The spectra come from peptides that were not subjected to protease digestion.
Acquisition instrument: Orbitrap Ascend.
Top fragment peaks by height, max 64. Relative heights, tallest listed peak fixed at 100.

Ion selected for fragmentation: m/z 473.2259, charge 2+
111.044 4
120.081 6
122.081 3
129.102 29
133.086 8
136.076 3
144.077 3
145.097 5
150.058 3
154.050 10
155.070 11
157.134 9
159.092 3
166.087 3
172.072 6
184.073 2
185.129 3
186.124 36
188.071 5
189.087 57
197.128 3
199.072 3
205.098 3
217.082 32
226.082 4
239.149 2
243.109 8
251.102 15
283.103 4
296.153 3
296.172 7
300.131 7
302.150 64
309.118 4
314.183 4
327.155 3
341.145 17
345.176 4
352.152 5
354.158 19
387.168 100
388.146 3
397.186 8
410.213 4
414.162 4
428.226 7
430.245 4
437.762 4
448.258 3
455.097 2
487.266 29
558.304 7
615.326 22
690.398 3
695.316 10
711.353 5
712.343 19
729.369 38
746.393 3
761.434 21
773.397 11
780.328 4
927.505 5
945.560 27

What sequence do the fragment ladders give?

Neutral precursor mass: 944.437 Da, from m/z 473.2259 at charge 2+.

y ladder, read from the C-terminal end, beginning with water plus a proton (19.018):
y1 205.098: +186.080 = W
y2 302.150: +97.052 = P
y3 430.245: +128.095 = K
y4 487.266: +57.021 = G
y5 558.304: +71.038 = A
y6 615.326: +57.022 = G
y7 729.369: +114.043 = N
Last y ion to whole peptide (MH+): 216.08 = a gap, perhaps C + L/I, or D + T, or E + S

The b ions, taken from the N-terminus, build up from a proton (1.007):
b2 217.082: +216.075 = a gap, perhaps C + L/I, or D + T, or E + S
b4 388.146: +171.064 = a gap, perhaps G + N

So far the sequence reads [216.075]NGAGKPW, with masses in place of the unread parts.

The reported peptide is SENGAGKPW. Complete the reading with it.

216.075 = SE (calculated 216.075)
Calculated mass 944.435 Da; observed 944.437 Da.

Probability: 0.99
Fragment matches:
159.092  imm. W
189.087  a(2)
199.072  b(2)-H2O
205.098  y(1)
217.082  b(2)
243.109  int. NGA
300.131  int. NGAG
302.150  y(2)
314.183  int. GAGK
388.146  b(4)
430.245  y(3)
487.266  y(4)
558.304  y(5)
615.326  y(6)
712.343  y(7)-NH3
729.369  y(7)